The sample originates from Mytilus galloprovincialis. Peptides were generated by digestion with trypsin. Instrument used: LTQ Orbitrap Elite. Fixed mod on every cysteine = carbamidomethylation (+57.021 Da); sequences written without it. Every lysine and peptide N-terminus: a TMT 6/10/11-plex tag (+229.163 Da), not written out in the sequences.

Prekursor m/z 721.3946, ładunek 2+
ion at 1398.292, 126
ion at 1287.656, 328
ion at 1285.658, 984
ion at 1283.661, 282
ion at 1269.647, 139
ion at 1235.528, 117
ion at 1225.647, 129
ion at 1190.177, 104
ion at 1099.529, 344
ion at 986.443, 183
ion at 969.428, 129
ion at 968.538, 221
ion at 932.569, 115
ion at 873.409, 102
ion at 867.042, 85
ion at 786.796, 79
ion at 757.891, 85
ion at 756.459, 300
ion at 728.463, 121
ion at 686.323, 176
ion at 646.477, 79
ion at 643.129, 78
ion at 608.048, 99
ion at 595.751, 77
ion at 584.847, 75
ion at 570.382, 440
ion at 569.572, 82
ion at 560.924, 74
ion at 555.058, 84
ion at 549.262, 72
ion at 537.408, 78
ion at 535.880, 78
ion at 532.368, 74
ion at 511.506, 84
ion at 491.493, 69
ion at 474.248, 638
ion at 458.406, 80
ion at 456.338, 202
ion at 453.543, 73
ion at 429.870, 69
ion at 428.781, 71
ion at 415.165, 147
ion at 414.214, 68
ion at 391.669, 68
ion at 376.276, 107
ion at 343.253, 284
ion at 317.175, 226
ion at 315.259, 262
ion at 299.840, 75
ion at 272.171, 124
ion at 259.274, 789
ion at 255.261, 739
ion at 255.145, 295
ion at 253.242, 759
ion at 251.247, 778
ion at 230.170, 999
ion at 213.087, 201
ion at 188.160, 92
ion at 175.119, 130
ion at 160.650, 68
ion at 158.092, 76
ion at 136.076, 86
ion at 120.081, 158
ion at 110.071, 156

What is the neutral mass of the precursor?
1440.775 Da. Working: subtract the proton mass 1.00728 from the m/z, then multiply by 2.

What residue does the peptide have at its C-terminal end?
R = arginine.

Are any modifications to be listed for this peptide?
None to report.

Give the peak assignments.
mz,ion
175.119,y1
272.171,y2
474.248,y4
686.323,y6
986.443,y8
1099.529,y9
343.253,b1
456.338,b2
570.382,b3
756.459,b4
968.538,b6
158.092,y1-NH3
255.145,y2-NH3
969.428,y8-NH3
315.259,a1
728.463,a4
414.214,internal INW
415.165,internal PDMA
230.170,tag ion

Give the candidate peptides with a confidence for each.
IINWPDMAPR
ID confidence: confident

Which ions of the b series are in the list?
b1, b2, b3, b4 and b6.

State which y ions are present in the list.
y1, y2, y4, y6, y8 and y9.

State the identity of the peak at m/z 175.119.
The signal at m/z 175.119 is annotated y1: the last residue (R), charge 1+.

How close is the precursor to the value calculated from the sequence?
The expected m/z is 721.3948, making the error -0.3 ppm.